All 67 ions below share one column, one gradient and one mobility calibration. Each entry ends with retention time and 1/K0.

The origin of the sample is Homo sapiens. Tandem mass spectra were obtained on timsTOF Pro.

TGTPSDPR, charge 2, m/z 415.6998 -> 1/K0 0.772, RT 10.2 min
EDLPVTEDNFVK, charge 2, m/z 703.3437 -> 1/K0 0.977, RT 56.1 min
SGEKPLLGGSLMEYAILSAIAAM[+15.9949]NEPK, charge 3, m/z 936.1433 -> 1/K0 1.157, RT 102.7 min
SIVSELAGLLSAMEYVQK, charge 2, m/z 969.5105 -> 1/K0 1.181, RT 112.4 min
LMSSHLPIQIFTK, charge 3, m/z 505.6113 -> 1/K0 0.765, RT 66.8 min
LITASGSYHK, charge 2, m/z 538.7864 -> 1/K0 0.899, RT 19.4 min
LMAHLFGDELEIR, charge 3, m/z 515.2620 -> 1/K0 0.811, RT 69.8 min
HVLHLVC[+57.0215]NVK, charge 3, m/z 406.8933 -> 1/K0 0.812, RT 27.1 min
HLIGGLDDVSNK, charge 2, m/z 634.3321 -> 1/K0 0.946, RT 39.6 min
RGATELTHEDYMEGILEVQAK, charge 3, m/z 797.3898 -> 1/K0 0.976, RT 60.2 min
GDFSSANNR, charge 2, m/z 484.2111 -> 1/K0 0.793, RT 8.2 min
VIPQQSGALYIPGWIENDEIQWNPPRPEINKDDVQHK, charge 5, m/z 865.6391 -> 1/K0 0.992, RT 84.4 min
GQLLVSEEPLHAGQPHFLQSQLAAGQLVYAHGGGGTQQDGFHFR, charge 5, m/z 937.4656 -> 1/K0 1.114, RT 74.0 min
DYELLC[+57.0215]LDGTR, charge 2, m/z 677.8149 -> 1/K0 0.967, RT 67.6 min
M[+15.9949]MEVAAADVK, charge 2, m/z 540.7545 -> 1/K0 0.859, RT 32.4 min
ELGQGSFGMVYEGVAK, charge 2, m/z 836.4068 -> 1/K0 1.088, RT 64.4 min
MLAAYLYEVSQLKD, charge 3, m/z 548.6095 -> 1/K0 0.862, RT 81.8 min
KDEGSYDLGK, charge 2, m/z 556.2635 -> 1/K0 0.871, RT 17.3 min
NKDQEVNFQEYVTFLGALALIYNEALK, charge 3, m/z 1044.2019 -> 1/K0 1.079, RT 113.3 min
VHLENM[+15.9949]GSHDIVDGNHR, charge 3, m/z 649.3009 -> 1/K0 0.887, RT 23.1 min
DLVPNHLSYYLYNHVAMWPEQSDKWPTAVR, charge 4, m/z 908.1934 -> 1/K0 0.997, RT 86.8 min
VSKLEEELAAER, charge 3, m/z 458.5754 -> 1/K0 0.771, RT 38.2 min
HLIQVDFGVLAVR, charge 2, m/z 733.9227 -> 1/K0 1.050, RT 75.0 min
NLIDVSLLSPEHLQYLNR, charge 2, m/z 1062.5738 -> 1/K0 1.282, RT 86.2 min
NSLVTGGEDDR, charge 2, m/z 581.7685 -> 1/K0 0.890, RT 23.6 min
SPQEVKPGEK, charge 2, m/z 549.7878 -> 1/K0 0.833, RT 1.8 min
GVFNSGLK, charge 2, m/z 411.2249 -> 1/K0 0.785, RT 33.7 min
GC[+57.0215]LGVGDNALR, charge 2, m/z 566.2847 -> 1/K0 0.897, RT 39.0 min
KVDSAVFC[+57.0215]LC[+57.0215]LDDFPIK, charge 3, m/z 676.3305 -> 1/K0 0.887, RT 87.5 min
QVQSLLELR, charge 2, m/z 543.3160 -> 1/K0 0.897, RT 55.7 min
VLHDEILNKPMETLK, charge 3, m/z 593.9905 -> 1/K0 0.923, RT 48.4 min
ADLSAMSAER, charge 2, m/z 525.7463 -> 1/K0 0.844, RT 31.8 min
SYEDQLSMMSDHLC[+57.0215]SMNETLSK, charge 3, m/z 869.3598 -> 1/K0 0.993, RT 72.5 min
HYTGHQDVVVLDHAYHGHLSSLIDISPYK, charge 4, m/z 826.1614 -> 1/K0 1.005, RT 61.6 min
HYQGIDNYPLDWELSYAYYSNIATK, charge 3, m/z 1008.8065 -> 1/K0 1.071, RT 91.2 min
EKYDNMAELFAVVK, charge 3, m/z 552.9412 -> 1/K0 0.835, RT 73.7 min
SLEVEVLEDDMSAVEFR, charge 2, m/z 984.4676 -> 1/K0 1.164, RT 92.1 min
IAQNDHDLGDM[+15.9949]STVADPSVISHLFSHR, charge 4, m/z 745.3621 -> 1/K0 0.977, RT 67.0 min
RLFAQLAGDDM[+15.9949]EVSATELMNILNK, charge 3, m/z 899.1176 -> 1/K0 0.992, RT 91.8 min
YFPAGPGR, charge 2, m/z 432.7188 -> 1/K0 0.781, RT 13.5 min
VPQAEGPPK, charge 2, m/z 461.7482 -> 1/K0 0.812, RT 19.0 min
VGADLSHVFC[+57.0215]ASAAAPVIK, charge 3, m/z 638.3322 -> 1/K0 0.943, RT 68.4 min
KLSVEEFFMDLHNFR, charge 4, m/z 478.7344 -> 1/K0 0.787, RT 84.2 min
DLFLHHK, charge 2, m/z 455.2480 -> 1/K0 0.808, RT 23.3 min
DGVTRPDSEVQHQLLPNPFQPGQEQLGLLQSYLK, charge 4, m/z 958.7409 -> 1/K0 0.931, RT 96.1 min
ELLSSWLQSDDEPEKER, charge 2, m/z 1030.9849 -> 1/K0 1.185, RT 62.7 min
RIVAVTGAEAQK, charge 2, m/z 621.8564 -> 1/K0 0.942, RT 22.1 min
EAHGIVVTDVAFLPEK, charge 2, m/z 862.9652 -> 1/K0 1.097, RT 67.0 min
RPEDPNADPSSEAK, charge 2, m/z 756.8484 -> 1/K0 0.982, RT 17.4 min
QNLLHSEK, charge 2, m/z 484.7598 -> 1/K0 0.850, RT 9.5 min
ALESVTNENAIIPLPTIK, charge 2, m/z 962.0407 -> 1/K0 1.163, RT 81.7 min
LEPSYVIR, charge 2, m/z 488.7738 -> 1/K0 0.836, RT 42.2 min
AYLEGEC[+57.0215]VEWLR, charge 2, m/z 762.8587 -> 1/K0 1.041, RT 67.5 min
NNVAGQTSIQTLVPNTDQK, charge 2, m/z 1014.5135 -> 1/K0 1.194, RT 53.2 min
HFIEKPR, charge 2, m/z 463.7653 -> 1/K0 0.835, RT 11.1 min
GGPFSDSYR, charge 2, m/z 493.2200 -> 1/K0 0.838, RT 32.2 min
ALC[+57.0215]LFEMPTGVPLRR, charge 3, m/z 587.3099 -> 1/K0 0.864, RT 77.0 min
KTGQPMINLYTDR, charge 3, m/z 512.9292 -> 1/K0 0.761, RT 42.4 min
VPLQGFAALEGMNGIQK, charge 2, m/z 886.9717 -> 1/K0 1.130, RT 76.9 min
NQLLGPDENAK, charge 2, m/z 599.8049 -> 1/K0 0.898, RT 30.2 min
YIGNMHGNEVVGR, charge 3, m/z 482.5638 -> 1/K0 0.788, RT 30.3 min
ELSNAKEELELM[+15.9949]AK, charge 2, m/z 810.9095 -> 1/K0 1.104, RT 88.7 min
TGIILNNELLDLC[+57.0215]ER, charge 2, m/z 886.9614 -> 1/K0 1.132, RT 81.8 min
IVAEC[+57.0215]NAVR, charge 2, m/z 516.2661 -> 1/K0 0.840, RT 23.9 min
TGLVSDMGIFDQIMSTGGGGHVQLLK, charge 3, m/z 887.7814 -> 1/K0 1.064, RT 97.8 min
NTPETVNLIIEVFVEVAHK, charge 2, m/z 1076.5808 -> 1/K0 1.336, RT 108.3 min
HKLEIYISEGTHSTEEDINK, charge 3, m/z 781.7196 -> 1/K0 0.940, RT 40.6 min